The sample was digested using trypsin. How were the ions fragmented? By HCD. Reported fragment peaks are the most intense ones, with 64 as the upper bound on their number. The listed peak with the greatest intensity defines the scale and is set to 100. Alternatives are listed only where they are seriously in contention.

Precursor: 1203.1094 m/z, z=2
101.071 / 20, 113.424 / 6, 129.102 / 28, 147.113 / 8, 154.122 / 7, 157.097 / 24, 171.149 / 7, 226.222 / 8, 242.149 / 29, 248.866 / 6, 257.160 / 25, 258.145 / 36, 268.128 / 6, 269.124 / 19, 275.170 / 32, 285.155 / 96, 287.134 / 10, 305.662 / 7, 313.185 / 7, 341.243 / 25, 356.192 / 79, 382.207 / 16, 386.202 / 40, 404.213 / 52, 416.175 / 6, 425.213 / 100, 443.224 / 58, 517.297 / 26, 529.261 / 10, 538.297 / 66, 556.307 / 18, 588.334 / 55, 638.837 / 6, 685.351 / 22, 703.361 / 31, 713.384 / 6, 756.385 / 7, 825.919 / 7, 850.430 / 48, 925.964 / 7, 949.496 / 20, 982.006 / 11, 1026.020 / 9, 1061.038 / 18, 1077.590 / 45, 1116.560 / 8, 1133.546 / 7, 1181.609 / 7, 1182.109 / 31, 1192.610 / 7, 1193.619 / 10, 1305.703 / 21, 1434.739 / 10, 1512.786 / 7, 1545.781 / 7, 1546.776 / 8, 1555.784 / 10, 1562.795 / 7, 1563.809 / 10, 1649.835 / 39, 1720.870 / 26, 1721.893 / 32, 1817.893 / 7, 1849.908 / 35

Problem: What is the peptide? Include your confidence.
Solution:
1) [Carbamyl]-LQASIEASQELDKVFDAIEQK [0.90]

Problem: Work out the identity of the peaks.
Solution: 425.213 b4-H2O | 285.155 b2 | 356.192 b3 | 538.297 b5-H2O | 443.224 b4 | 588.334 y5 | 404.213 y3 | 850.430 y7 | 1077.590 y9 | 386.202 y3-H2O | 1649.835 y14 | 258.145 y2-NH3 | 1849.908 y16 | 275.170 y2 | 703.361 y6 | 129.102 a1 | 1720.870 y15 | 517.297 y4 | 257.160 a2 | 157.097 b1 | 685.351 b6 | 1305.703 y11 | 949.496 y8 | 101.071 Q immonium | 269.124 internal QAS-H2O | 1061.038 y19++ | 556.307 b5 | 982.006 y17++ | 1434.739 y12 | 1563.809 y13 isotope | 1555.784 b14 | 1193.619 y10 isotope | 287.134 internal QAS | 147.113 y1 | 1546.776 y13-NH3 isotope | 1116.560 y20-NH3++ | 1562.795 y13 | 1817.893 b16 | 1545.781 y13-NH3 | 756.385 b7 | 1192.610 y10 | 268.128 b2-NH3 | 416.175 internal EASQ

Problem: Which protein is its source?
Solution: Inverted formin-2 (Inf2, Q0GNC1), residues 902 to 922.

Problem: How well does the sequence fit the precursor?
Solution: Calculation gives m/z 1203.1134, hence an error of -3.3 ppm.

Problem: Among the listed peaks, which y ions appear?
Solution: y1, y2, y3, y4, y5, y6, y7, y8, y9, y10, y11, y12, y13, y14, y15, y16, y17 and y19.